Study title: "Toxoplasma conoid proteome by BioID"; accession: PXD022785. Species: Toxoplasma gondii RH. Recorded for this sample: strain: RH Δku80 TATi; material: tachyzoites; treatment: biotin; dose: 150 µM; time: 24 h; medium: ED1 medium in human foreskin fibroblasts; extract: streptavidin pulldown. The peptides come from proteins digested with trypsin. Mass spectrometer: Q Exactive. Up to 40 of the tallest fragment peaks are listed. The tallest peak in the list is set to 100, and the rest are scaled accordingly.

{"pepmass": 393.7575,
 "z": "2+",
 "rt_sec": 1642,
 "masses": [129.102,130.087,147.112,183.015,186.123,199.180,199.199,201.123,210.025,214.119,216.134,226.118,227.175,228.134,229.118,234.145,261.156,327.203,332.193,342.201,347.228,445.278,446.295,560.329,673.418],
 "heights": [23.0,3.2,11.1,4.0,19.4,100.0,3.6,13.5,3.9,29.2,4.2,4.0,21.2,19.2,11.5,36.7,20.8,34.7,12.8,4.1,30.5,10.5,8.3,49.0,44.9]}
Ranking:
  ILNVISK [secure]
Mods: none
Chemical formula: C36H67N9O10
Precursor mass error: -0.8 ppm
Share of listed intensity explained: 86%
Backbone bonds with an ion: 6 of 6
Protein: Heat shock protein 90, putative (BN1205_104350, B9QJS4)
Residues: 472-478
Taxon: Toxoplasma gondii
Measured neutral mass: 785.500 Da
Matched peaks: 147.112 (y1 +K) | 234.145 (y2 +S) | 347.228 (y3 +I) | 446.295 (y4 +V) | 560.329 (y5 +N) | 673.418 (y6 +L) | 227.175 (b2 +IL) | 129.102 (y1-H2O) | 130.087 (y1-NH3) | 216.134 (y2-H2O) | 199.180 (a2) | 186.123 (int(NV-CO)) | 201.123 (int(IS)) | 214.119 (int(NV)) | 228.134 (int(LN)) | 327.203 (int(LNV))